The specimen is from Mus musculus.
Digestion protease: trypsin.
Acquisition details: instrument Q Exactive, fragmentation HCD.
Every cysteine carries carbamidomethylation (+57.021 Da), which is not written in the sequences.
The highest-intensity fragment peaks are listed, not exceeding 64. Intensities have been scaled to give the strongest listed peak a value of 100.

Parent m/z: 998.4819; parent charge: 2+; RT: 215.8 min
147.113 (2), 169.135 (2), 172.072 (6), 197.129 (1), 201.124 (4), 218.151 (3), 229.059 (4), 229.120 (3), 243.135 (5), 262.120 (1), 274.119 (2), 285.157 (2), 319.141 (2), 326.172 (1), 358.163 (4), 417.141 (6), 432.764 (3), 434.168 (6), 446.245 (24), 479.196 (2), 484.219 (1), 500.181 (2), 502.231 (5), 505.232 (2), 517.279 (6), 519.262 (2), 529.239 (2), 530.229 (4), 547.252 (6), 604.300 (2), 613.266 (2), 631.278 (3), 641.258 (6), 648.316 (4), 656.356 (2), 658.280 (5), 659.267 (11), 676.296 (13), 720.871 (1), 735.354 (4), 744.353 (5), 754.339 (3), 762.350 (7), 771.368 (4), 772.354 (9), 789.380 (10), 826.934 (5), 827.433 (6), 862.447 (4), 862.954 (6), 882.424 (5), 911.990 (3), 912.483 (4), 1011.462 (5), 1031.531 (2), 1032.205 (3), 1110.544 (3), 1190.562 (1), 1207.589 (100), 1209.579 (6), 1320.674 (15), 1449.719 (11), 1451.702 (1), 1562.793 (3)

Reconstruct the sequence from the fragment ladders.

In neutral form, the 2+ precursor at m/z 998.4819 has a mass of 1994.949 Da.

y series, read from the C-terminus, starting from water plus a proton (19.018):
y1 147.113: +128.095 = K
y2 218.151: +71.038 = A
y4 446.245: +228.094 = a gap, perhaps D + L/I, or E + V, or M + P, or N + N
y5 517.279: +71.034 = A
y6 648.316: +131.037 = M
y7 735.354: +87.038 = S
y8 882.424: +147.070 = F
y9 1011.462: +129.038 = E
y10 1110.544: +99.082 = V
y11 1207.589: +97.045 = P
y12 1320.674: +113.085 = L/I
y13 1449.719: +129.045 = E
y14 1562.793: +113.074 = L/I
Beyond the last y ion, up to the whole peptide (MH+): 433.16 = an unresolved gap

Starting from a proton (1.007), the b series reads from the N-terminus:
b2 172.072: +171.065 = a gap, perhaps G + N
b3 319.141: +147.069 = F
b4 434.168: +115.027 = D
b5 547.252: +113.084 = L/I
b6 676.296: +129.044 = E
b7 789.380: +113.084 = L/I

Combined: (171.065 Da)FDLELPVEFSMA(228.094 Da)AK. These steps give only the mass of each gap. Leu and Ile weigh the same, so both are written L.

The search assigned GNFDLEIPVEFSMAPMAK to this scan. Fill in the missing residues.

GN weighs 171.064, for the gap of 171.065.
PM weighs 228.093, for the gap of 228.094.
The peptide's calculated mass is 1994.948 Da.

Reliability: near certain
Fragment assignments: 147.113 is y1, 218.151 is y2, 446.245 is y4, 517.279 is y5, 648.316 is y6, 735.354 is y7, 882.424 is y8, 1011.462 is y9, 1110.544 is y10, 1207.589 is y11, 604.300 is y11++, 1320.674 is y12, 1449.719 is y13, 1562.793 is y14, 172.072 is b2, 319.141 is b3, 434.168 is b4, 547.252 is b5, 676.296 is b6, 789.380 is b7, 201.124 is y2-NH3, 1190.562 is y11-NH3, 417.141 is b4-NH3, 529.239 is b5-H2O, 530.229 is b5-NH3, 658.280 is b6-H2O, 659.267 is b6-NH3, 771.368 is b7-H2O, 772.354 is b7-NH3, 519.262 is a5, 169.135 is int. PV-CO, 197.129 is int. PV, 229.120 is int. DL, 243.135 is int. LE, 262.120 is int. NF, 326.172 is int. PVE, 358.163 is int. DLE, 505.232 is int. FDLE